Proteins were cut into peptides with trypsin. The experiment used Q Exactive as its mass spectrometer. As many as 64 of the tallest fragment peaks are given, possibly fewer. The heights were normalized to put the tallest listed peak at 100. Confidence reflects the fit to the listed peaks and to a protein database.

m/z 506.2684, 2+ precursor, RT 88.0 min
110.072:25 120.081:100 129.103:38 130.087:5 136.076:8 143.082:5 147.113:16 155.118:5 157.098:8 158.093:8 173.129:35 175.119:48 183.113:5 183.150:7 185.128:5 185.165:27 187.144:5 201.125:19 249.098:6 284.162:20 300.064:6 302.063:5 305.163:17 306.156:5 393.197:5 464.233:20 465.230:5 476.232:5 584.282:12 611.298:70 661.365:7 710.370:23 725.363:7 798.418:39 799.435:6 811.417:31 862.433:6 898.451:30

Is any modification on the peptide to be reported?
None to report.

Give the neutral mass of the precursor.
(m/z − 1.00728) × 2 = 1010.522 Da.

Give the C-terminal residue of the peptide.
Arginine, R.

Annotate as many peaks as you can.
175.119 (y1); 306.156 (y2); 393.197 (y3); 464.233 (y4); 611.298 (y5); 710.370 (y6); 811.417 (y7); 898.451 (y8); 201.125 (b2); 158.093 (y1-NH3); 183.113 (b2-H2O); 284.162 (b3-H2O); 173.129 (a2); 120.081 (imm(F))

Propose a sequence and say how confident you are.
ISTVFASMR (high, 99%)

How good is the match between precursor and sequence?
Using the theoretical m/z of 506.2682, one obtains an error of +0.3 ppm.